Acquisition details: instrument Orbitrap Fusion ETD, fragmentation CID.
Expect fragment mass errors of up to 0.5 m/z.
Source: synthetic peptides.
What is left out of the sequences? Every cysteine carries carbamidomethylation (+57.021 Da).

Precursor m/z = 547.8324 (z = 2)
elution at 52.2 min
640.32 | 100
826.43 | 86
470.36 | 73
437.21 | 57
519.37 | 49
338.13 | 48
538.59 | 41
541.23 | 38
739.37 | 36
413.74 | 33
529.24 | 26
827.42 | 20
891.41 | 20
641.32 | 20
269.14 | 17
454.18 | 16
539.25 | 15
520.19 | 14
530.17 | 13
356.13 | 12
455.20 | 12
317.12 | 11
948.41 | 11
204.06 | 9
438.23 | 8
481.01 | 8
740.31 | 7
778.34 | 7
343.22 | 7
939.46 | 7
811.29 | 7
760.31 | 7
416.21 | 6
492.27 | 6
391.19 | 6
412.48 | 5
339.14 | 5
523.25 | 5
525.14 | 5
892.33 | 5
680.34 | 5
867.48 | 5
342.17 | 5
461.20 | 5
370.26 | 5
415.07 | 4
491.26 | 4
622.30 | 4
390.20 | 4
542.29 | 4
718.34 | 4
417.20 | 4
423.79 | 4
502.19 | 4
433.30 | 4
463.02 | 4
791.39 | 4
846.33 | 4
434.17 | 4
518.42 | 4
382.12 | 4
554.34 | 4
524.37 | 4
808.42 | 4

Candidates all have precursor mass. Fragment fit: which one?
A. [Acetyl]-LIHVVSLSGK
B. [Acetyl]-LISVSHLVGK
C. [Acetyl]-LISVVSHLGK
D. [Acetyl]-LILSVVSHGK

The answer is C.

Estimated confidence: probable, 85%
Peaks accounted for: 204.06 [y2 +GK], 317.12 [y3 +L], 454.18 [y4 +H], 541.23 [y5 +S], 640.32 [y6 +V], 739.37 [y7 +V], 826.43 [y8 +S], 413.74 [y8(2+)], 939.46 [y9 +I], 470.36 [y9(2+)], 269.14 [b2 +[Acetyl]-LI], 356.13 [b3 +S], 455.20 [b4 +V], 554.34 [b5 +V], 641.32 [b6 +S], 778.34 [b7 +H], 891.41 [b8 +L], 948.41 [b9 +G], 523.25 [y5-H2O], 622.30 [y6-H2O], 808.42 [y8-H2O], 338.13 [b3-H2O], 760.31 [b7-H2O], 538.59 [parent-H2O(2+)], 542.29 [y5 M+1], 740.31 [y7 M+1], 827.42 [y8 M+1], 892.33 [b8 M+1]